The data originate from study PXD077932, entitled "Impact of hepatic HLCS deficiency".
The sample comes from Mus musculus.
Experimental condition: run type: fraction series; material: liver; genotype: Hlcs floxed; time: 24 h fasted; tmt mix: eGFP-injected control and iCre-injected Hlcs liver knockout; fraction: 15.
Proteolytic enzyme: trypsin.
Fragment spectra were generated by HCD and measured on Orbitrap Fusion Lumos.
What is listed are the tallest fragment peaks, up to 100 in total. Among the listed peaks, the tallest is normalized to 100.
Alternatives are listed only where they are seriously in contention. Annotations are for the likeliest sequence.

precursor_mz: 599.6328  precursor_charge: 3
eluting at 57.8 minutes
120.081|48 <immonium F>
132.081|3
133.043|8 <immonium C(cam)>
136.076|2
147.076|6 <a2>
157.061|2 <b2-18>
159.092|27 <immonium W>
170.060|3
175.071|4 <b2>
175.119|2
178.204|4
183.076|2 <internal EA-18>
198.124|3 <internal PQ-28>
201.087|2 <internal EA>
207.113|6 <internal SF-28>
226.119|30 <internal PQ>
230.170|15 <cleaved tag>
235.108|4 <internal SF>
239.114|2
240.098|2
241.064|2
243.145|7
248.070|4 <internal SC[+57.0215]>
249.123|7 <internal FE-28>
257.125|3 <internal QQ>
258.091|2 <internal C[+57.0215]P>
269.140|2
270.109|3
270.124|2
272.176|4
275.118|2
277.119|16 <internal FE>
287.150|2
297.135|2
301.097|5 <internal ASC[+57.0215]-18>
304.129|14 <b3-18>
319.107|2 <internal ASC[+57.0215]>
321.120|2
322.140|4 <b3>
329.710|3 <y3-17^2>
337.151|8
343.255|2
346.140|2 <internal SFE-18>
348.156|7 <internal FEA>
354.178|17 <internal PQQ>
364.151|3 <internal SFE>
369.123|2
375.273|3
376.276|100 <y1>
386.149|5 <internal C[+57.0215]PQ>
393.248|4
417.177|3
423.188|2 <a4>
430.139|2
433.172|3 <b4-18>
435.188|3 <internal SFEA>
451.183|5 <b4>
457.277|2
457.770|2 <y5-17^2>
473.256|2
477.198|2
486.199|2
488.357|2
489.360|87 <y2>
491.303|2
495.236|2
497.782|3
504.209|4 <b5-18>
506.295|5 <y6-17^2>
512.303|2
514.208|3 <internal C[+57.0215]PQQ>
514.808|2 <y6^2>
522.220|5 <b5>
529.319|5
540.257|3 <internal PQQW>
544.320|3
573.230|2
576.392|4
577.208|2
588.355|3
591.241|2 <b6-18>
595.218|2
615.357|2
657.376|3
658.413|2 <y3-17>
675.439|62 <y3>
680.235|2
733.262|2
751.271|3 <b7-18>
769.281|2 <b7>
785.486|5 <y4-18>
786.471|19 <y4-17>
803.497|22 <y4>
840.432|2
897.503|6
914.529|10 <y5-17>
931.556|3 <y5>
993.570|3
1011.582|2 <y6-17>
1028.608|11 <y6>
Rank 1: SSFEASC[+57.0215]PQQWIK[+229.1629]
Confidence in the match: 99%
PTMs: carbamidomethylation on C7 and a TMT 6/10/11-plex tag on K13 | Molecular formula: C77[13C]4H122N19[15N]O24S | Precursor error: -0.0 ppm | Intensity explained: 83% | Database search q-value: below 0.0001 | Protein: Cytochrome c oxidase assembly factor 6 homolog (Coa6, Q8BGD8) | Location: 38-50 | Species: Mus musculus | Neutral mass: 1795.877 Da